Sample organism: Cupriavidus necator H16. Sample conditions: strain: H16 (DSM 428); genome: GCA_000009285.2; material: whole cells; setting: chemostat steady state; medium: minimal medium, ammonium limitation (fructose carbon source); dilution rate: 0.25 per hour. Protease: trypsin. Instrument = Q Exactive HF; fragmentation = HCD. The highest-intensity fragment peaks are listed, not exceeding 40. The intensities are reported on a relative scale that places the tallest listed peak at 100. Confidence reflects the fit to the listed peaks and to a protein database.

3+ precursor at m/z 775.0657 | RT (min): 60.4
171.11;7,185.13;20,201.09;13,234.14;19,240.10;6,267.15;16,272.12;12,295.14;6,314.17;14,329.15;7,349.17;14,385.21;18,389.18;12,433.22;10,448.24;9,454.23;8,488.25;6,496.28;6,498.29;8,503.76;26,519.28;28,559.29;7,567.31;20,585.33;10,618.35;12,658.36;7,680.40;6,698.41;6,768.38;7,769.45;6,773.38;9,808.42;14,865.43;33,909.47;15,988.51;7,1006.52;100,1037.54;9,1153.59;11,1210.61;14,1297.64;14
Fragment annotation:
234.14 → y2 +SK
349.17 → y3 +D
448.24 → y4 +V
519.28 → y5 +A
618.35 → y6 +V
808.42 → y7 +W(+3.99)
909.47 → y8 +T
1006.52 → y9 +P
503.76 → y9++
1153.59 → y10 +F
1210.61 → y11 +G
1297.64 → y12 +S
185.13 → b2 +IA
314.17 → b3 +E
385.21 → b4 +A
498.29 → b5 +L
585.33 → b6 +S
698.41 → b7 +L
769.45 → b8 +A
988.51 → y9-H2O
567.31 → b6-H2O
680.40 → b7-H2O
171.11 → internal-VA
201.09 → internal-AE
272.12 → internal-AEA
329.15 → internal-AEQ
389.18 → internal-PTW(+3.99)
488.25 → internal-PTW(+3.99)V
559.29 → internal-PTW(+3.99)VA
658.36 → internal-PTW(+3.99)VAV
Call: IAEALSLAEQSGFPTW(+3.99)VAVDSK
Reliability: 0.90
Modifications: oxidation to kynurenine on W16 | Elemental formula: C104H163N25O35 | Monoisotopic mass: 2322.1743 Da | Precursor error: +0.4 ppm | Intensity explained: 81% | Observed mass: 2322.175 Da | Order not shown by the fragments: I1-A2, E9-Q10, S21-K22